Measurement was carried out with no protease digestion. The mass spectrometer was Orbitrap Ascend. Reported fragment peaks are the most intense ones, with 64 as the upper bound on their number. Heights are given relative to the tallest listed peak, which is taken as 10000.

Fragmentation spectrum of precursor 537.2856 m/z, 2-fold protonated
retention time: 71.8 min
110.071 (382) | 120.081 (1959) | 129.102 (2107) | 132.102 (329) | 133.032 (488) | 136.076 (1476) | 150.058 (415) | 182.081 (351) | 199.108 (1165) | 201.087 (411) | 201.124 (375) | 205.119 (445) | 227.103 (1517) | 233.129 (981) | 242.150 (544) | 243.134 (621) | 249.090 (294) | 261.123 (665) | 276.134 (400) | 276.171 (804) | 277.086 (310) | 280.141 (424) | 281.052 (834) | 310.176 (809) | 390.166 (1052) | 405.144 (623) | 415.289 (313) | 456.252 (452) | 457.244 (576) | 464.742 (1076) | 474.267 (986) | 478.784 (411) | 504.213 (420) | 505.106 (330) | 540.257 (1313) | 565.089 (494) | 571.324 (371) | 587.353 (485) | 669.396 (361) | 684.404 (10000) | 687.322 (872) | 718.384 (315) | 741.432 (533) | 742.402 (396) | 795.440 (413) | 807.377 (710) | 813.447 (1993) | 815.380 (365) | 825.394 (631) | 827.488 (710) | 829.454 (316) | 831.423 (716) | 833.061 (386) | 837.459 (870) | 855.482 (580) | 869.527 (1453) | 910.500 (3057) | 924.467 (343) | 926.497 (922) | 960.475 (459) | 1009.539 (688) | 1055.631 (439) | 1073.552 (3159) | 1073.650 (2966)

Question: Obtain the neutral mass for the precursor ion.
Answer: The value is 1072.557 Da, the product of (m/z − 1.00728) and 2.

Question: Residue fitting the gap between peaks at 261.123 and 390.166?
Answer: The match is glutamate (E): gap 129.043, residue mass 129.043.

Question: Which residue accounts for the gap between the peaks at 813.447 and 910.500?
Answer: The separation is 97.053, consistent with proline (P) at residue mass 97.053.

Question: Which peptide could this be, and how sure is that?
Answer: YPEPLGERL, confident

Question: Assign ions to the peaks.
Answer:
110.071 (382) none | 120.081 (1959) none | 129.102 (2107) none | 132.102 (329) y1 | 133.032 (488) none | 136.076 (1476) imm. Y | 150.058 (415) none | 182.081 (351) none | 199.108 (1165) none | 201.087 (411) none | 201.124 (375) none | 205.119 (445) none | 227.103 (1517) none | 233.129 (981) a2 | 242.150 (544) none | 243.134 (621) none | 249.090 (294) none | 261.123 (665) b2 | 276.134 (400) none | 276.171 (804) none | 277.086 (310) none | 280.141 (424) none | 281.052 (834) none | 310.176 (809) none | 390.166 (1052) b3 | 405.144 (623) none | 415.289 (313) none | 456.252 (452) y4-H2O | 457.244 (576) y4-NH3 | 464.742 (1076) none | 474.267 (986) y4 | 478.784 (411) none | 504.213 (420) none | 505.106 (330) none | 540.257 (1313) none | 565.089 (494) none | 571.324 (371) none | 587.353 (485) y5 | 669.396 (361) none | 684.404 (10000) y6 | 687.322 (872) none | 718.384 (315) none | 741.432 (533) none | 742.402 (396) none | 795.440 (413) y7-H2O | 807.377 (710) none | 813.447 (1993) y7 | 815.380 (365) none | 825.394 (631) none | 827.488 (710) none | 829.454 (316) none | 831.423 (716) none | 833.061 (386) none | 837.459 (870) none | 855.482 (580) none | 869.527 (1453) none | 910.500 (3057) y8 | 924.467 (343) none | 926.497 (922) none | 960.475 (459) none | 1009.539 (688) none | 1055.631 (439) none | 1073.552 (3159) none | 1073.650 (2966) none
Apparently also in the isolation window: M[Oxidation]EQVIFKY, 2+, precursor 537.27. Ions: y1 182.08, b2 277.09, y2 310.18, b3 405.14, b4 504.21, y5 669.40, y7 926.50